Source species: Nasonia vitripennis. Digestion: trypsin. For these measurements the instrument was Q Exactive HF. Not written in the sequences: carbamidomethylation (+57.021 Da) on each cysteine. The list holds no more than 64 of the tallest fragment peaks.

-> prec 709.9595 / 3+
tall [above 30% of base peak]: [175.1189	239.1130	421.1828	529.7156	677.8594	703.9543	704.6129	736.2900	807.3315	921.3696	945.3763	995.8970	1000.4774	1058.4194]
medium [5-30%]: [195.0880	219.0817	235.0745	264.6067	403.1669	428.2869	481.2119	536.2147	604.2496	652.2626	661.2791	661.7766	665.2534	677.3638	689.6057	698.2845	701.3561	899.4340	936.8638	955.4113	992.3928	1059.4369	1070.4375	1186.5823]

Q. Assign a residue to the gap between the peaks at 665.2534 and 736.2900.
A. The gap amounts to 71.0366; the matching residue is alanine (A) at residue mass 71.0371.

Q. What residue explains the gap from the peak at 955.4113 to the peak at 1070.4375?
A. The gap equals 115.0262 and corresponds to aspartate (D), which has a residue mass of 115.0269.

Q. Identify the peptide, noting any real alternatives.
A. HTENEKTDDHNAAEDMDR
Match probability: 0.99

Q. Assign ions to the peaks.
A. y1 = 175.1189 | b2 = 239.1130 | y3 = 421.1828 | y9 2+ = 529.7156 | y4 = 536.2147 | b10 2+ = 604.2496 | b11-H2O 2+ = 652.2626 | b11 2+ = 661.2791 | b11 2+ isotope = 661.7766 | y5 = 665.2534 | prec-H2O 3+ = 703.9543 | y6 = 736.2900 | y7 = 807.3315 | y8 = 921.3696 | y16-NH3 2+ = 936.8638 | y16 2+ = 945.3763 | b8 = 955.4113 | y17 2+ = 995.8970 | y9 = 1058.4194 | b9 = 1070.4375

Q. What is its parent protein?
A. Uncharacterized protein (A0A7M7H8W7), residues 364 to 381.

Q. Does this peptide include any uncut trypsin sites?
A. Cleavage was missed after K6, for a total of 1.

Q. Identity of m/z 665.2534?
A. The signal at m/z 665.2534 corresponds to y5, namely the last 5 residues (EDMDR), charge 1+.

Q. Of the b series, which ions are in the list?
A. b2, b8, b9, b10 and b11.